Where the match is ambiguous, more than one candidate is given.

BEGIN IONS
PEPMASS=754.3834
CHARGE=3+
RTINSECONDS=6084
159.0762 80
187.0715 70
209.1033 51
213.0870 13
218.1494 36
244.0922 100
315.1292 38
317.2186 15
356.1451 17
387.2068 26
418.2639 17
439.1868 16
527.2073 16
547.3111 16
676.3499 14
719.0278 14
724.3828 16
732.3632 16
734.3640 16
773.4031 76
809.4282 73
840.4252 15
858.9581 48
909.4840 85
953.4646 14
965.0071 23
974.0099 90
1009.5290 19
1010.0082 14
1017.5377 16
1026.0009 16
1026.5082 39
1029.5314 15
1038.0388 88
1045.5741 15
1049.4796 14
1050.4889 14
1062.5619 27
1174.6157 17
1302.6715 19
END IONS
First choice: DAGAETVGLRFEELPEETVAK, probability 99%
Theoretical neutral mass: 2260.1223 Da
Mass error: +2.7 ppm
Bond coverage: 13 of 20
Taxon: Bacillus atrophaeus
Marked peaks: {"159.0762": "a2", "187.0715": "b2", "218.1494": "y2", "244.0922": "b3", "315.1292": "b4", "317.2186": "y3", "356.1451": "internal PEE", "387.2068": "y7++", "418.2639": "y4", "527.2073": "b6-H2O", "547.3111": "y5", "676.3499": "y6", "724.3828": "y12++", "773.4031": "y7", "809.4282": "y14++", "858.9581": "y15++", "909.4840": "y16++", "953.4646": "b10-NH3", "965.0071": "y17-H2O++", "974.0099": "y17++", "1009.5290": "y18++", "1029.5314": "y19-NH3++", "1038.0388": "y19++"}

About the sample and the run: The sample derives from Bacillus atrophaeus ATCC 9372. The peptides come from proteins digested with trypsin. Run on Q Exactive HF.